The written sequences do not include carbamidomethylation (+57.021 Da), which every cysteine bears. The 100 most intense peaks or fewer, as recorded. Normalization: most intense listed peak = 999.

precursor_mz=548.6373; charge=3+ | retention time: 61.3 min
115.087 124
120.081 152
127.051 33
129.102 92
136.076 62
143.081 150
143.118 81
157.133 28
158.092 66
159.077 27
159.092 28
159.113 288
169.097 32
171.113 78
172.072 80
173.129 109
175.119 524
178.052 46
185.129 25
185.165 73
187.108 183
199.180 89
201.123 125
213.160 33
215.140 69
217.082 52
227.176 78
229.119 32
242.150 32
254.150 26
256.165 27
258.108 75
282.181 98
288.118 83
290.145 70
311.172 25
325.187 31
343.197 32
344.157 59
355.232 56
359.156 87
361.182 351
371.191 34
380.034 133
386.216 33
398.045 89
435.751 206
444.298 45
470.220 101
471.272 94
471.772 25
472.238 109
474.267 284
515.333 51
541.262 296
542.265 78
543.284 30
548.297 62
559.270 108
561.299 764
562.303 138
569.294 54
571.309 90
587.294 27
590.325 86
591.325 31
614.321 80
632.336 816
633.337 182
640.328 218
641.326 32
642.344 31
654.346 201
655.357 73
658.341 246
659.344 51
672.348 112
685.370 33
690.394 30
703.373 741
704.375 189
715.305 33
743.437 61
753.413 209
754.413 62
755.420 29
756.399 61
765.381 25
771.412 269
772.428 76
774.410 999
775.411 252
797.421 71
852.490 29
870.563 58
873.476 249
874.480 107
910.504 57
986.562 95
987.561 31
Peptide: VSITDAALVAAASLADR
Confidence: confident, 99%
Formula: C70H122N20O25 | Error: +0.7 ppm | Matched intensity: 72% | Protein match: ATP-dependent protease, Hsp 100, part of multi-chaperone system with DnaK, DnaJ, and GrpE (clpB, Q0RB85) | Protein positions: 369-385 | Neutral mass: 1642.890 Da
Fragment ions: 115.087 = int(AA-CO) | 143.081 = int(AA) | 143.118 = int(VA-CO) | 157.133 = int(AL-CO) | 158.092 = y_1-NH3 | 159.077 = int(AS) | 159.113 = a_2 | 169.097 = b_2-H2O | 171.113 = int(VA) | 173.129 = int(SI-CO) | 175.119 = y_1 | 185.129 = int(AL) | 185.165 = int(LV-CO) | 187.108 = b_2 | 201.123 = int(SI) | 213.160 = int(LV) | 215.140 = int(IT) | 217.082 = int(TD) | 242.150 = int(VAA) | 256.165 = int(AAL) | 258.108 = int(DAA) | 282.181 = b_3-H2O | 288.118 = int(TDA) | 290.145 = y_2 | 343.197 = int(AASL) | 344.157 = y_3-NH3 | 355.232 = int(AALV) | 359.156 = int(TDAA) | 361.182 = y_3 | 371.191 = int(DAAL) | 474.267 = y_4 | 543.284 = y_5-H2O | 561.299 = y_5 | 562.303 = y_5 13C | 569.294 = b_6-H2O | 614.321 = y_6-H2O | 632.336 = y_6 | 633.337 = y_6 13C | 640.328 = b_7-H2O | 641.326 = b_7-H2O 13C | 658.341 = b_7 | 659.344 = b_7 13C | 703.373 = y_7 | 704.375 = y_7 13C | 753.413 = b_8-H2O | 754.413 = b_8-H2O 13C | 755.420 = b_8-H2O 13C2 | 756.399 = y_8-H2O | 774.410 = y_8 | 775.411 = y_8 13C | 852.490 = b_9-H2O | 873.476 = y_9 | 874.480 = y_9 13C | 986.562 = y_10 | 987.561 = y_10 13C

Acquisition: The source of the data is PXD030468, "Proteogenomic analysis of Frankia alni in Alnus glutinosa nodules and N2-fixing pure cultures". organism=Frankia alni. Pellets lysed in LDS buffer with bead-beating, short SDS-PAGE, single-band in-gel reduction, iodoacetamide alkylation and trypsin digestion. NanoLC C18 60 min gradient on a Q Exactive HF, Top20 data-dependent acquisition, spectral counting. Sample details: strain: ACN14a. Digest: trypsin. The measurements were made on Q Exactive HF.